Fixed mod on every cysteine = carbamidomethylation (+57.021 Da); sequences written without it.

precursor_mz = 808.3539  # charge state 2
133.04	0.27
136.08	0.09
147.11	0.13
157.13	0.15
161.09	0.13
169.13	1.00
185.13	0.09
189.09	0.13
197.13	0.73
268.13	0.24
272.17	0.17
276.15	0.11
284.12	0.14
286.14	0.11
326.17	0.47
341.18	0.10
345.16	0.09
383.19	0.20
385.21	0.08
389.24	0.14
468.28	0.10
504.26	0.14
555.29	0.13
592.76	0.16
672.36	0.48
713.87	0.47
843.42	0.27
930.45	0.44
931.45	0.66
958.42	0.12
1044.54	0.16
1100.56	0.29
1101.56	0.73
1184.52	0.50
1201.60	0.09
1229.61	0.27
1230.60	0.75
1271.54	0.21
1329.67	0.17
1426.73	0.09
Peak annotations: y2 (272.17) | y5 (555.29) | y8 (958.42) | y10 (1184.52) | y10(2+) (592.76) | y11 (1271.54) | b2 (185.13) | b3 (345.16) | a2 (157.13) | imm. C(cam) (133.04)
Possible identities:
* ALCSPEGCWGPEPR (confidence 90%)
Mods: only the fixed ones
Share of listed intensity explained: 17%
From protein: Epidermal growth factor receptor (EGFR, P00533)
Species: Homo sapiens
Cleavage: one end was not made by the enzyme

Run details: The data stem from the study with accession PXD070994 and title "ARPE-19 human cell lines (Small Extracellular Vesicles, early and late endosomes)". Biological source: Homo sapiens. Conditions of this sample: strain: ARPE-19; material: small extracellular vesicles. The enzyme used for digestion was trypsin. Mass spectrometer used: Q Exactive HF.